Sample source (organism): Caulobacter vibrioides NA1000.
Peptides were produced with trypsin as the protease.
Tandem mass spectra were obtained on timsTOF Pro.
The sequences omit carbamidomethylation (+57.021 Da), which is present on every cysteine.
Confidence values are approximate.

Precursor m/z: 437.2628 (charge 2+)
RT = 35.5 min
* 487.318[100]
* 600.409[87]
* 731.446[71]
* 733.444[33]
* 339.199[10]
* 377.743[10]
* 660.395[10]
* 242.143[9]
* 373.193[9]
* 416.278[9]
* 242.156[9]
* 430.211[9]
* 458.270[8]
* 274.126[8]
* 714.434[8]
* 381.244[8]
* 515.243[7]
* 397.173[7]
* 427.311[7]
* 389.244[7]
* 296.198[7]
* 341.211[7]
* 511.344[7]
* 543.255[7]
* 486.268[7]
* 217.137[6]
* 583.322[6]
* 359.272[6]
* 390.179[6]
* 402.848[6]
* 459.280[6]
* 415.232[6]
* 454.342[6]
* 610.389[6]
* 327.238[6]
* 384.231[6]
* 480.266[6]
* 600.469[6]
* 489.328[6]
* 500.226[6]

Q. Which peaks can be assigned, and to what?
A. 359.272 = y3 | 487.318 = y5 | 600.409 = y6 | 731.446 = y7 | 274.126 = b3 | 714.434 = y7-NH3 | 373.193 = MLAG internal

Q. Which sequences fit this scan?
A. AAMLAGLVK, very likely

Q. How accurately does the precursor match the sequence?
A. Taking 437.2650 as the calculated m/z, the error equals -4.9 ppm.

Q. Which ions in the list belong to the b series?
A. b3.

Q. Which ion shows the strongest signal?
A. m/z 487.318 corresponds to y5, i.e. the last 5 residues (AGLVK), charge 1+.

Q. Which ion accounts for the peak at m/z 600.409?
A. The peak at m/z 600.409 is y6: the last 6 residues (LAGLVK), charge 1+.